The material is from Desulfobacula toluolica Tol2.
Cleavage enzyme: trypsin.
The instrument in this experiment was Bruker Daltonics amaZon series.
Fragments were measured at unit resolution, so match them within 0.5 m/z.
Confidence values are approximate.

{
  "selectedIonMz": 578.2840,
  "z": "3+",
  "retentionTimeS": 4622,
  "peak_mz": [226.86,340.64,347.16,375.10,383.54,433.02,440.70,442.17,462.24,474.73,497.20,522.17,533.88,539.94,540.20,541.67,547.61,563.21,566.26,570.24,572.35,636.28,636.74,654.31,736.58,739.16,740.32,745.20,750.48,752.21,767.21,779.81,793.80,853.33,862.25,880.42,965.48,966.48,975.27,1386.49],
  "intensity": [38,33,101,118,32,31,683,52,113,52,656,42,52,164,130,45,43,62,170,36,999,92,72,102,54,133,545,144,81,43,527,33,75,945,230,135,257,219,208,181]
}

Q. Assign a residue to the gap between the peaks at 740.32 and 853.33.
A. The gap is 113.01, which matches leucine or isoleucine (L/I), residue mass 113.08.

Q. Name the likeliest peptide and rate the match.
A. DKGEHSLIIYDDLSK [confident, 99%]

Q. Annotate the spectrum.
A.
* 347.16 = y3
* 375.10 = b7-H2O++
* 440.70 = b8++
* 462.24 = y4
* 474.73 = y8-H2O++
* 497.20 = b9++
* 539.94 = y14+++ or y9++
* 572.35 = prec-H2O+++
* 636.74 = b11++
* 654.31 = b6
* 736.58 = y13-H2O++
* 740.32 = y6
* 745.20 = y13++
* 750.48 = b13++
* 767.21 = b7
* 793.80 = b14++
* 853.33 = y7
* 880.42 = b8
* 965.48 = a9
* 1386.49 = b12

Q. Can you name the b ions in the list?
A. b6, b7, b8, b9, b11, b12, b13 and b14.

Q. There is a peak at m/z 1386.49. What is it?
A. That peak, m/z 1386.49, is b12: the first 12 residues (DKGEHSLIIYDD), charge 1+.

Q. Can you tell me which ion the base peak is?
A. m/z 572.35 is assigned as prec-H2O+++, that is, the whole peptide after loss of water.